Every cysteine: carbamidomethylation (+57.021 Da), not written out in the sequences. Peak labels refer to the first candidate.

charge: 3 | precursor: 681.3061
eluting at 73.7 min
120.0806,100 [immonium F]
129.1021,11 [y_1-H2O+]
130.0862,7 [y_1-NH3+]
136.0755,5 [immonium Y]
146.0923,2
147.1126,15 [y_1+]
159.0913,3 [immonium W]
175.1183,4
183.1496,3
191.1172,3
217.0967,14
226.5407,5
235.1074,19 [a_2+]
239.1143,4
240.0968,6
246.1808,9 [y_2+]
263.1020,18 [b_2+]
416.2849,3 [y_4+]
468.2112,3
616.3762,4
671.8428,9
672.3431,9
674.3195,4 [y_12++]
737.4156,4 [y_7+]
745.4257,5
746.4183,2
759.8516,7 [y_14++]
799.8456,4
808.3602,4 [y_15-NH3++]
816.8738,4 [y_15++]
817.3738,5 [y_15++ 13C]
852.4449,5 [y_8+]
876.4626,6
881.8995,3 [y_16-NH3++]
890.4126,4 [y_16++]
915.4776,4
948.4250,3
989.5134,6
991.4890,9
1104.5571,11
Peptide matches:
- FDFNGNGWDHDTGYGLVK (firm, 99%)
Modified residues: none
Formula: C93H124N24O29
Monoisotopic mass: 2040.8966 Da
Error: -0.1 ppm
Share of listed intensity explained: 67%
Residues whose order the peaks leave open: F1-D2, G5-N6, G7-H10, T12-Y14, G15-L16

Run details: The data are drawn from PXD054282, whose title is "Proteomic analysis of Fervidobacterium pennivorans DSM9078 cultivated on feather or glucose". Organism: Fervidobacterium pennivorans DSM 9078. Sample details: strain: DSM 9078; genome: CP003260. Proteins were cut into peptides with trypsin. Instrument of acquisition: Orbitrap Exploris 480.